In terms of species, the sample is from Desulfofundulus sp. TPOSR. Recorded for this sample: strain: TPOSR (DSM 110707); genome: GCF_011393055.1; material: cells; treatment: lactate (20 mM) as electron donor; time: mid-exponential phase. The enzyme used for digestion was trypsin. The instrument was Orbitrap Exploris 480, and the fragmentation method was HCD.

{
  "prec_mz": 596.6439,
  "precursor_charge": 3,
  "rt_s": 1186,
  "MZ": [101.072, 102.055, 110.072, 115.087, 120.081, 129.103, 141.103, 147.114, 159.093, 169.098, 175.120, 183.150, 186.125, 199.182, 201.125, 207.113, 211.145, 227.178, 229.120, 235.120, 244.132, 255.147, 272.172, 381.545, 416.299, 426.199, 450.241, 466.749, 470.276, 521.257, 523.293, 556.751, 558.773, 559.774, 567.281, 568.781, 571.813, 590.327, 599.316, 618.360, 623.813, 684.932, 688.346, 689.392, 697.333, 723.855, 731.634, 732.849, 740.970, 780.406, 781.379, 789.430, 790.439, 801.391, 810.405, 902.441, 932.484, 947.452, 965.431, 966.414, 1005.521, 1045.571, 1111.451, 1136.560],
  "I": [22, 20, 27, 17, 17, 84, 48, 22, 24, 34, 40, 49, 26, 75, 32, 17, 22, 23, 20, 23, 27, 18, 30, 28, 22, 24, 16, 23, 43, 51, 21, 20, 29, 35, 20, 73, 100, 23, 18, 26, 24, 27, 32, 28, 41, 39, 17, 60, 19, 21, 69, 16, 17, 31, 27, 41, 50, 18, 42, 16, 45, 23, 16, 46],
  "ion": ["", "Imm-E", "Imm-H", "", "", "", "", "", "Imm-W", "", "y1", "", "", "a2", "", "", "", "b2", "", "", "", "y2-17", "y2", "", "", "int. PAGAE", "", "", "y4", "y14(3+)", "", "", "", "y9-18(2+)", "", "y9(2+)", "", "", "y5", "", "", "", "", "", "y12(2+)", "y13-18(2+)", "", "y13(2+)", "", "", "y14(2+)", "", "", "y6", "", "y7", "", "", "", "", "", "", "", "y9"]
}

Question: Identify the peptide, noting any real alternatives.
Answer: LLPAGAEPHTW[+15.9949]EPTPR
Est. probability: 0.90